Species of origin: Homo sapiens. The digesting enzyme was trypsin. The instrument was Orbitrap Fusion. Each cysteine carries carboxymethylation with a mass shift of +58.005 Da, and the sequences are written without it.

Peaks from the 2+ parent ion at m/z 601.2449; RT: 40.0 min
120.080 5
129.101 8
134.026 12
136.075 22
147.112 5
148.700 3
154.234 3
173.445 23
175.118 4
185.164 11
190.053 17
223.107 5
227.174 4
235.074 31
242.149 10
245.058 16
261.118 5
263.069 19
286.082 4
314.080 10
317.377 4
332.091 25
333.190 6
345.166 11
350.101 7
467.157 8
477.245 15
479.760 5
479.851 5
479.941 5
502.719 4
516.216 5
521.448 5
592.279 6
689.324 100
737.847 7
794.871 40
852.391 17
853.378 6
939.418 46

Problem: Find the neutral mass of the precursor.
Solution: Evaluating 2 × (m/z − 1.00728) gives 1200.475 Da.

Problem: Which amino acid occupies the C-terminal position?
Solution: It is lysine (K).

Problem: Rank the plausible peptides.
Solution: CTSYPDGSWK (0.99)

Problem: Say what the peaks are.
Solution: 689.324 y6 | 939.418 y8 | 235.074 a2 | 332.091 b3-18 | 136.075 imm(Y) | 263.069 b2 | 852.391 y7 | 245.058 b2-18 | 477.245 y4 | 134.026 a1 | 345.166 y6^2 | 129.101 y1-18 | 350.101 b3 | 333.190 y2 | 147.112 y1

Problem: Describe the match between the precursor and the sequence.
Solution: Against the calculated m/z of 601.2451, the error is -0.4 ppm.

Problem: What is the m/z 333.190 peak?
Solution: The m/z 333.190 peak is y2, meaning the last 2 residues (WK), charge 1+.

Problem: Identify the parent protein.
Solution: Thrombospondin-1 (THBS1, P07996), residues 562 to 571.